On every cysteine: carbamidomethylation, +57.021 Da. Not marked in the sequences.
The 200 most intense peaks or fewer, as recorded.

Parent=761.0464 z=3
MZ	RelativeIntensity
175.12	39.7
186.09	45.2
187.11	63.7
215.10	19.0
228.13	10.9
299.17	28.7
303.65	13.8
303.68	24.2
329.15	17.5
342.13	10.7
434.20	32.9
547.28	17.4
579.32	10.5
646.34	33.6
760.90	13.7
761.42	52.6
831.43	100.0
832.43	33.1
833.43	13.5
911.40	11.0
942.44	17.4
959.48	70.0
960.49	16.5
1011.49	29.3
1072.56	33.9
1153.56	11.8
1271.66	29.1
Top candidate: DVNPDEAVAVGAAIQGQVLSGDR, very likely
Modified residues: none
Error: -7.5 ppm
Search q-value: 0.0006
Order taken from the database: D1-V2, P4-A9, G11-A13, G16-Q17, S20-D22
Ions assigned:
y(1)	175.12
int. QG	186.09
a(2)	187.11
b(2)	215.10
int. QV	228.13
int. IQG	299.17
b(3)	329.15
int. PDE	342.13
y(4)	434.20
y(5)	547.28
y(6)	646.34
y(8)	831.43
y(8) M+1	832.43
y(8) M+2	833.43
b(9)	911.40
y(9)-NH3	942.44
y(9)	959.48
y(9) M+1	960.49
y(10)	1072.56
y(13)	1271.66

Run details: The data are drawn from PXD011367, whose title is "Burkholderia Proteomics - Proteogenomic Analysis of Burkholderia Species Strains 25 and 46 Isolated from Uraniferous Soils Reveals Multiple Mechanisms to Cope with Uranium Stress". Sampled organism(s): Burkholderia sp. H5.7(2011). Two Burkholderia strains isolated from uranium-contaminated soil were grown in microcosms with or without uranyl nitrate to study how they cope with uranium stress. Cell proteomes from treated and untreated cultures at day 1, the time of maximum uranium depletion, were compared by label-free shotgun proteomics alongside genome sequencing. Sample conditions: strain: SRS-46; genome: SAMN08567954; material: cells; treatment: uranyl nitrate; dose: 1000 µM uranium; time: 1 day; medium: 4 M medium with 0.04% yeast extract. The peptides result from digestion with trypsin. For these measurements the instrument was Q Exactive.